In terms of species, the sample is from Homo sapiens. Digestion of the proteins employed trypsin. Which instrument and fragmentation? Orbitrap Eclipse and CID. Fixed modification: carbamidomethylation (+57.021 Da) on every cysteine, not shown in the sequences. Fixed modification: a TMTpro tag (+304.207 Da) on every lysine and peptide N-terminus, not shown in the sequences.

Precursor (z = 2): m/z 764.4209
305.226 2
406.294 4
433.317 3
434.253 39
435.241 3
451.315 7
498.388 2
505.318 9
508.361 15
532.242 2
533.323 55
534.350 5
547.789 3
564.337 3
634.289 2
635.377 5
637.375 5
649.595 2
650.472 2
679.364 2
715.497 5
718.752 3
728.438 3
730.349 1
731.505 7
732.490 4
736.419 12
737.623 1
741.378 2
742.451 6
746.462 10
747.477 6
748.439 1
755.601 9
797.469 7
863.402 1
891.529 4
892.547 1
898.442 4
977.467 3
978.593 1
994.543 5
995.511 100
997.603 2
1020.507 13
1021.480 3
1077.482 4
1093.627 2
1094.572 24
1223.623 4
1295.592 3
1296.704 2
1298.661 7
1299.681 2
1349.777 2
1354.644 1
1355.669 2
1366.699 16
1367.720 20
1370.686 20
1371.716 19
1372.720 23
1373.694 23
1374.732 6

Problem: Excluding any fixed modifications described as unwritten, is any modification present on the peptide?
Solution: No modifications to list.

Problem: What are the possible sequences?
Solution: {"EVPTCEGK": "secure"}

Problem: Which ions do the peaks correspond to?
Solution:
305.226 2 unassigned
406.294 4 unassigned
433.317 3 unassigned
434.253 39 b1
435.241 3 unassigned
451.315 7 y1
498.388 2 unassigned
505.318 9 a2
508.361 15 unassigned
532.242 2 unassigned
533.323 55 b2
534.350 5 unassigned
547.789 3 y7^2
564.337 3 unassigned
634.289 2 unassigned
635.377 5 unassigned
637.375 5 y3
649.595 2 unassigned
650.472 2 unassigned
679.364 2 unassigned
715.497 5 unassigned
718.752 3 unassigned
728.438 3 unassigned
730.349 1 unassigned
731.505 7 unassigned
732.490 4 unassigned
736.419 12 unassigned
737.623 1 unassigned
741.378 2 unassigned
742.451 6 unassigned
746.462 10 unassigned
747.477 6 unassigned
748.439 1 unassigned
755.601 9 unassigned
797.469 7 unassigned
863.402 1 unassigned
891.529 4 unassigned
892.547 1 unassigned
898.442 4 y5
977.467 3 y6-H2O
978.593 1 unassigned
994.543 5 unassigned
995.511 100 y6
997.603 2 unassigned
1020.507 13 b6
1021.480 3 unassigned
1077.482 4 b7
1093.627 2 unassigned
1094.572 24 y7
1223.623 4 unassigned
1295.592 3 unassigned
1296.704 2 unassigned
1298.661 7 unassigned
1299.681 2 unassigned
1349.777 2 unassigned
1354.644 1 unassigned
1355.669 2 unassigned
1366.699 16 unassigned
1367.720 20 unassigned
1370.686 20 unassigned
1371.716 19 unassigned
1372.720 23 unassigned
1373.694 23 unassigned
1374.732 6 unassigned

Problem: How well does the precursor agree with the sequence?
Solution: From the calculated m/z, 764.4203, an error of +0.8 ppm follows.